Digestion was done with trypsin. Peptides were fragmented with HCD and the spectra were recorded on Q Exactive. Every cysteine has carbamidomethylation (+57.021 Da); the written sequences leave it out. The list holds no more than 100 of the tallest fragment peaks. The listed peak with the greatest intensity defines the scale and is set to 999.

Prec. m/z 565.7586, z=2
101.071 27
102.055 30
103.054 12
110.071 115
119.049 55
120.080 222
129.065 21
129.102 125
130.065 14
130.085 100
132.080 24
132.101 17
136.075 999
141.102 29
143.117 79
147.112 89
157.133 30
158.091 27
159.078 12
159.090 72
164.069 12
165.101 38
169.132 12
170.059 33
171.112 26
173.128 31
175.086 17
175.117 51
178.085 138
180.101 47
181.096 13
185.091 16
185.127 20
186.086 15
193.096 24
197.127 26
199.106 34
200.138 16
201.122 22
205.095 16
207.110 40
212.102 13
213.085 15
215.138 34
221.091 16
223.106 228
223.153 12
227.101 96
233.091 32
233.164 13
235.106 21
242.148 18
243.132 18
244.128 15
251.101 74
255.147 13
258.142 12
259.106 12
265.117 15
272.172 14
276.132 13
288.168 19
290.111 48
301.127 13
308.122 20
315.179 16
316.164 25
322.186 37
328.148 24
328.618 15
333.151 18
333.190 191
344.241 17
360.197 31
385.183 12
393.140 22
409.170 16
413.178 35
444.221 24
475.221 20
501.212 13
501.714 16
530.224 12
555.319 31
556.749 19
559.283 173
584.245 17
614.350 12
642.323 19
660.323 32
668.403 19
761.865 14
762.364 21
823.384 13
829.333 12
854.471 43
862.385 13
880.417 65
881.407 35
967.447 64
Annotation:
147.112: y1 +K
333.190: y2 +W
559.283: y4 +PE
660.323: y5 +T
823.384: y6 +Y
880.417: y7 +G
967.447: y8 +S
251.101: b2 +YS
308.122: b3 +G
129.102: y1-18
130.085: y1-17
315.179: y2-18
316.164: y2-17
444.221: y3-18
642.323: y5-18
475.221: y8-18(2+)
233.091: b2-18
290.111: b3-18
223.106: a2
556.749: prec-18(2+)
171.112: int TP-28
181.096: int TP-18
193.096: int GY-28
199.106: int TP
221.091: int GY
227.101: int PE
265.117: int YT
328.148: int TPE
409.170: int SGYT
413.178: int PEW
102.055: imm E
136.075: imm Y
159.090: imm W
Suggested sequence: YSGYTPEWK, probability 0.99
PTMs: none
Monoisotopic mass: 1129.5080 Da
Mass error: -4.8 ppm
Backbone bonds with an ion: 7 of 8
Observed mass: 1129.503 Da